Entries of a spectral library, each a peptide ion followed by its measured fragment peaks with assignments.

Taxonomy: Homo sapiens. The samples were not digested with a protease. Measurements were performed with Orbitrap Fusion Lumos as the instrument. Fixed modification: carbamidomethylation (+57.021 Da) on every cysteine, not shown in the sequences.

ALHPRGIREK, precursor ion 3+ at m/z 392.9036
  104.0702=1%
  110.0713=14% = imm. H
  120.0804=1%
  129.1021=5% = y1-H2O
  147.1124=1% = y1
  150.0265=5%
  157.1332=13% = a2
  161.0021=8%
  166.0607=2%
  168.0369=1%
  185.1282=2% = b2
  219.0096=2%
  221.0053=67%
  223.1546=1% = int. LH-CO
  251.1495=3% = int. LH
  252.9635=1%
  254.9878=1%
  272.1852=2%
  297.0385=9%
  304.1764=2% = b3-H2O
  314.9915=45%
  322.1866=3% = b3
  333.0586=2%
  341.2101=1%
  368.2220=2%
  381.2227=1%
  419.2548=2% = y7-H2O²⁺
  423.7379=1%
  467.2379=1%
  487.7838=2% = y8-H2O²⁺
  488.2777=10% = y8-NH3²⁺
  602.3599=1% = y5
  710.3951=1%
  727.4180=22%
  737.4391=2%
  741.4360=2% = y6-NH3
  758.4612=2% = y6
  838.4895=18% = y7-NH3
  847.4512=3%
  855.5131=65% = y7
  864.4770=45%
  957.5353=2%
  975.5452=3% = y8-NH3
  977.5610=6%
  992.5723=100% = y8
  1048.5992=8%
  1088.6340=3% = y9-NH3
  1105.6547=17% = y9
Confidence: secure

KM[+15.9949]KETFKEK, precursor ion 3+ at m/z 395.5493
  110.0712=18%
  112.0867=4%
  120.0804=5% = imm. F
  129.1021=100% = y1-H2O
  130.0860=16% = y1-NH3
  147.1126=14% = y1
  157.1080=4%
  161.0018=4%
  174.0658=6%
  178.1503=7%
  186.1228=4%
  195.1120=6%
  212.1387=7% = b2-CH4SO
  221.0059=10%
  223.0008=17%
  226.1180=4%
  226.1547=4%
  231.1230=7%
  240.1332=6%
  242.1967=5%
  245.9306=23%
  249.6219=4%
  258.1443=9% = y2-H2O
  261.1549=7%
  263.9409=17%
  266.1603=4%
  270.1916=6%
  276.1362=5% = b2
  276.1701=4%
  314.9911=5%
  316.9868=5%
  368.6880=4%
  383.2203=5%
  384.2351=9%
  385.2177=7%
  389.2255=5%
  389.5500=6% = precursor-H2O³⁺
  390.7138=4%
  404.2488=10% = y3
  446.7371=4% = b7-NH3²⁺
  520.2560=4% = y8-NH3²⁺
  526.3069=4%
  551.3185=25% = y4
  589.3734=4%
  634.3554=4% = y5-H2O
  652.3654=7% = y5
  657.3683=4%
  661.3754=7%
  717.3972=4% = b6-CH4SO
  763.3934=5%
  781.4048=14%
  909.4988=11%
  974.5273=18% = b8-CH4SO
  992.5380=28% = y8-CH4SO
  1019.5385=6%
  1028.1156=5%
  1056.5394=13% = y8
  1068.5754=6%
  1103.6095=33%
  1120.6301=13%
  1149.5952=13%
  1167.6011=30%
  1182.6646=15%
  1184.6284=18% = precursor
Confidence: secure